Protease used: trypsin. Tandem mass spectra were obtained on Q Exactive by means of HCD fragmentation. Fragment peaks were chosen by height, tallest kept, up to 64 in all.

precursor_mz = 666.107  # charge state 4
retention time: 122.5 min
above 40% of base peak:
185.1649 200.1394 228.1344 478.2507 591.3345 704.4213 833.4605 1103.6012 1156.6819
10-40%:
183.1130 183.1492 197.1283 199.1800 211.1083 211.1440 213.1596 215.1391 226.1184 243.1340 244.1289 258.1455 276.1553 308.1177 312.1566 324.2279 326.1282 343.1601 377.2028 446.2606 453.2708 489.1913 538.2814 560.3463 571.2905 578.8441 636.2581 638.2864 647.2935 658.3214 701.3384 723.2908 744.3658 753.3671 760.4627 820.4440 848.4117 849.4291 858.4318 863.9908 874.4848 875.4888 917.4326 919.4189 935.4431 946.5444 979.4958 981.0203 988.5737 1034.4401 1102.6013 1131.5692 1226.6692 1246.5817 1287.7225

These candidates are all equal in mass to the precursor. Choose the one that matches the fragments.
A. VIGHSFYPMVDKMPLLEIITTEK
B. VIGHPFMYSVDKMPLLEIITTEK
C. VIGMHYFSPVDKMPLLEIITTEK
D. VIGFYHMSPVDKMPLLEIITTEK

C, peptide VIGMHYFSPVDKMPLLEIITTEK. The b and y ion matches total 16 for A, 16 for B, 21 for C and 19 for D.

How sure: 99%
Identified fragments: 183.1492 internal-PL-CO | 185.1649 a2 | 197.1283 internal-PV | 211.1440 internal-PL | 213.1596 b2 | 215.1391 internal-IT | 243.1340 internal-LE | 244.1289 internal-DK | 258.1455 y2-H2O | 276.1553 y2 | 312.1566 internal-PVD | 324.2279 internal-PLL | 326.1282 internal-GMH | 377.2028 y3 | 453.2708 internal-PLLE | 478.2507 y4 | 489.1913 internal-GMHY | 538.2814 b5 | 571.2905 internal-PVDKM | 578.8441 y10²⁺ | 591.3345 y5 | 701.3384 b6 | 704.4213 y6 | 744.3658 b13-H2O²⁺ | 753.3671 b13²⁺ | 833.4605 y7 | 848.4117 b7 | 849.4291 b15-H2O²⁺ | 858.4318 b15²⁺ | 863.9908 y15²⁺ | 917.4326 b8-H2O | 935.4431 b8 | 946.5444 y8 | 979.4958 b17²⁺ | 1131.5692 b10 | 1156.6819 y10 | 1246.5817 b11 | 1287.7225 y11